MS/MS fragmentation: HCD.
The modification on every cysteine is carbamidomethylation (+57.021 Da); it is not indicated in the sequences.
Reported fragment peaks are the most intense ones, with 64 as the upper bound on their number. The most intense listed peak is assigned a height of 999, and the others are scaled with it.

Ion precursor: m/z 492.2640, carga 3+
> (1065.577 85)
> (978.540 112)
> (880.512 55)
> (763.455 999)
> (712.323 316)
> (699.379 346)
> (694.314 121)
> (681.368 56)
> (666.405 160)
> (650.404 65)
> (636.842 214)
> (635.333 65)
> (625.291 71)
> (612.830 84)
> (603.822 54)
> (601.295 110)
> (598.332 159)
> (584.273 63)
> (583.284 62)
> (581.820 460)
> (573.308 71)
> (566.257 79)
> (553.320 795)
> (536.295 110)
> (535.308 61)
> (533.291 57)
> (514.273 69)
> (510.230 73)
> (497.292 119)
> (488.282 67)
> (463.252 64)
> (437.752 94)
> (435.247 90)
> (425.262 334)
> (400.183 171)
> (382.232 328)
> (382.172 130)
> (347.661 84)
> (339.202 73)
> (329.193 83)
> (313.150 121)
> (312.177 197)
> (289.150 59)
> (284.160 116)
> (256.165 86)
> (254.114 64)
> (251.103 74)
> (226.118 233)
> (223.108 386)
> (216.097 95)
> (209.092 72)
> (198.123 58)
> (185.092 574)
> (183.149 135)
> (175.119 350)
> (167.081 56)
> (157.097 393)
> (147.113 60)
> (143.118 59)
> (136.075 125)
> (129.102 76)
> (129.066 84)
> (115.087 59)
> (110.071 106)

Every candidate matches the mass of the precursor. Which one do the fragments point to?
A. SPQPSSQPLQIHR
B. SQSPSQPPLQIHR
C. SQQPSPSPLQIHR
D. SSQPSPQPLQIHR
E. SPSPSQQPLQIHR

A, sequence SPQPSSQPLQIHR. How many b and y ions does each candidate match? 15 for A, 10 for B, 10 for C, 10 for D and 10 for E.

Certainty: near certain
Peak labels:
y6 763.455
y4 553.320
b2 185.092
y10(2+) 581.820
a2 157.097
y1 175.119
y3 425.262
y6(2+) 382.232
b7 712.323
internal-PQ 226.118
y11-H2O(2+) 636.842
y2 312.177
internal-QPSS 400.183
y5 666.405
b3 313.150
b7-H2O 694.314
y8 978.540
y4-NH3 536.295
Imm-H 110.071
internal-SQ 216.097
y7-NH3(2+) 437.752
y9 1065.577
b6-H2O 566.257
internal-QPL 339.202
internal-PQPSSQ 625.291
y10-NH3(2+) 573.308
y12(3+) 463.252
b6 584.273
y4-H2O 535.308
internal-PQ-CO 198.123
y9(2+) 533.291
b2-H2O 167.081